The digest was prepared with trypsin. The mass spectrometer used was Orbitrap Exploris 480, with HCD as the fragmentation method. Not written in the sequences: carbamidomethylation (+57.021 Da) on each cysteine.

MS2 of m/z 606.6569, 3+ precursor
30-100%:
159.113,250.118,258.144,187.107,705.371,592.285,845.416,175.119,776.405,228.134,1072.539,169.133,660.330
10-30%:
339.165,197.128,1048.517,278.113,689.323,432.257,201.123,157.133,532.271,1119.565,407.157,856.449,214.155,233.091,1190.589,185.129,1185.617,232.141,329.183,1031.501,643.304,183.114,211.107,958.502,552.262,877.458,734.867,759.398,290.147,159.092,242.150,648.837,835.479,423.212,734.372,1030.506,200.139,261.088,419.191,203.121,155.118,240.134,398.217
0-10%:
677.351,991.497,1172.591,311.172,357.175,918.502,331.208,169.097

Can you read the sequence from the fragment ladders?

For the precursor at m/z 606.6569 in charge state 3+, the neutral mass is 1816.949 Da.

Reading from the C-terminal end, the y series starts at water plus a proton (19.018):
y1 175.119: +156.101 = R
y2 232.141: +57.022 = G
y3 331.208: +99.067 = V
y4 432.257: +101.049 = T
y5 592.285: +160.028 = C(+57.02)
y6 705.371: +113.086 = L/I
y7 776.405: +71.034 = A
y8 877.458: +101.053 = T
y9 991.497: +114.039 = N
y10 1048.517: +57.020 = G
y11 1119.565: +71.048 = A
y12 1190.589: +71.024 = A
From the last y ion to the whole peptide (MH+): 627.37 = a gap that this step does not resolve

Starting from a proton (1.007), the b series reads from the N-terminus:
b2 187.107: +186.100 = a gap that fits S + V (order open)
b3 258.144: +71.037 = A

Between the cleavages of b 258.144 and y 1190.589, by the precursor mass: 370.23 = a gap that this step does not resolve

From these steps alone: [gap 186.100]A[gap 370.23]AAGNTALCTVGR. Leu and Ile weigh the same, so both are written L.

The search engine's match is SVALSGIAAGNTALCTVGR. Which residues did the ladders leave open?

186.100: SV, 186.100 by calculation
370.23: LSGI, 370.222 by calculation
The whole peptide comes to 1816.947 Da, against 1816.949 measured.

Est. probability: 99%
Peak labels:
157.133	int. AL-CO
159.113	a2
169.097	b2-H2O
175.119	y1
183.114	int. LS-H2O
185.129	int. AL
187.107	b2
201.123	int. LS
232.141	y2
240.134	b3-H2O
242.150	int. GIA
258.144	b3
329.183	int. ALSG
331.208	y3
432.257	y4
592.285	y5
705.371	y6
776.405	y7
877.458	y8
991.497	y9
1030.506	y10-H2O
1031.501	y10-NH3
1048.517	y10
1119.565	y11
1172.591	y12-H2O
1190.589	y12
Likely interfering peptide: IFHSIIVHYQDNVPVQIEDR, charge 4, m/z 606.32; its peaks: y2 290.147, b3 398.217, y3 419.191, y4 532.271, y5 660.330, y6 759.398, y7 856.449